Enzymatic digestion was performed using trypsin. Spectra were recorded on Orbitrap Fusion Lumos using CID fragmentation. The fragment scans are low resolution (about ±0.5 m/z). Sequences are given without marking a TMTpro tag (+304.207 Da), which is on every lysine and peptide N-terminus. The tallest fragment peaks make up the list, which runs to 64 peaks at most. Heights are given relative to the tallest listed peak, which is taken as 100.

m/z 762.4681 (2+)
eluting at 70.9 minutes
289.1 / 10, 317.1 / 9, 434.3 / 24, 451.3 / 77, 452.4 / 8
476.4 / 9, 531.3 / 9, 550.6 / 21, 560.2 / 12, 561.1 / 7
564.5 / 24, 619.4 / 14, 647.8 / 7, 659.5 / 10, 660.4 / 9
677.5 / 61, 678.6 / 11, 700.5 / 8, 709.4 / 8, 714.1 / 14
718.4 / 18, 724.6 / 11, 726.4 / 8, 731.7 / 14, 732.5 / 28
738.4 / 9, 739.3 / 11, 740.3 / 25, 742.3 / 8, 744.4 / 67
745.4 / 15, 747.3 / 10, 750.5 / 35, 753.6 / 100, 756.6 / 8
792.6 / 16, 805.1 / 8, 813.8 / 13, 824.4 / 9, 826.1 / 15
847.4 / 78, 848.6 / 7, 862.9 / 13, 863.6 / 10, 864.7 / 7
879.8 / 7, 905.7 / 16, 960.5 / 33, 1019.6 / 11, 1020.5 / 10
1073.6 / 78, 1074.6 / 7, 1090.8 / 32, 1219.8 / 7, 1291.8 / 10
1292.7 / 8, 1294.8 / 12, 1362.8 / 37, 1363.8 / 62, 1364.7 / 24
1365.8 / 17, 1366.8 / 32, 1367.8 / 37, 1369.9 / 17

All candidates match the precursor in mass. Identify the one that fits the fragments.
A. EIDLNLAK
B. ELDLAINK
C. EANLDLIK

C fits best. Match counts for b and y ions: 5 for A, 6 for B and 13 for C.

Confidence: 0.99
Marked peaks: y_1 = 451.3; y_2 = 564.5; y_3 = 677.5; y_4 = 792.6; y_5 = 905.7; y_6 = 1019.6; y_7 = 1090.8; b_1 = 434.3; b_3 = 619.4; b_4 = 732.5; b_5 = 847.4; b_6 = 960.5; b_7 = 1073.6; y_3-H2O = 659.5; precursor-H2O++ = 753.6; y_1 isotope = 452.4; y_3 isotope = 678.6; b_5 isotope = 848.6; b_7 isotope = 1074.6